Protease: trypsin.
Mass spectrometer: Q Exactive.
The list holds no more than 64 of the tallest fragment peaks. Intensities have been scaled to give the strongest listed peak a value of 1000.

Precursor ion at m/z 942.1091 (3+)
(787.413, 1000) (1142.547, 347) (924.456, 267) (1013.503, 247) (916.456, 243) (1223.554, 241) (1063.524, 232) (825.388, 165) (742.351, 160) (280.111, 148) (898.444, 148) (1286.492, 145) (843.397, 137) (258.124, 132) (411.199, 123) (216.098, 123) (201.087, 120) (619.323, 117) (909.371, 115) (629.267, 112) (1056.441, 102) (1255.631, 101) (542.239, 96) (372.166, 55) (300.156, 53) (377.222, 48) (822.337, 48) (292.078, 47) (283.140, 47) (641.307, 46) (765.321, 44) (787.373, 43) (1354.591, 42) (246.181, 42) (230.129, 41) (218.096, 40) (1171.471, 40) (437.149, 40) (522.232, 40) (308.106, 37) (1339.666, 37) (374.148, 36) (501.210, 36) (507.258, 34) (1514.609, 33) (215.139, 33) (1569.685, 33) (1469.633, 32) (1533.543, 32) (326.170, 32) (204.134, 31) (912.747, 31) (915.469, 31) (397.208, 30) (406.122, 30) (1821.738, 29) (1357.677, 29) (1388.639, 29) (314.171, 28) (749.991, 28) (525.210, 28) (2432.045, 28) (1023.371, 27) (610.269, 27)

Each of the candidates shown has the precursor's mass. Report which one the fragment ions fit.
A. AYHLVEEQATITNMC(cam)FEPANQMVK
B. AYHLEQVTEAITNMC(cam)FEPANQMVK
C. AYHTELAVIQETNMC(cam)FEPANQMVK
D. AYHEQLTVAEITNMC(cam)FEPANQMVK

The answer is D. b and y ions with a match: 12 for A, 13 for B, 11 for C and 18 for D.

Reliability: 0.99
Fragment matches: 246.181 = y2 +VK, 377.222 = y3 +M, 619.323 = y5 +NQ, 787.413 = y7 +PA, 916.456 = y8 +E, 1063.524 = y9 +F, 1223.554 = y10 +C(cam), 1354.591 = y11 +M, 1569.685 = y13 +TN, 372.166 = b3 +AYH, 501.210 = b4 +E, 629.267 = b5 +Q, 742.351 = b6 +L, 843.397 = b7 +T, 1013.503 = b9 +VA, 507.258 = b9(2+), 1142.547 = b10 +E, 1255.631 = b11 +I, 898.444 = y8-18, 825.388 = b7-18, 924.456 = b8-18, 201.087 = internal-AE, 215.139 = internal-LT, 216.098 = internal-TN, 280.111 = internal-C(cam)F-28, 283.140 = internal-PAN, 292.078 = internal-MC(cam), 300.156 = internal-VAE, 308.106 = internal-C(cam)F, 314.171 = internal-AEI, 374.148 = internal-NQM, 406.122 = internal-NMC(cam), 411.199 = internal-PANQ, 437.149 = internal-C(cam)FE, 542.239 = internal-PANQM, 641.307 = internal-PANQMV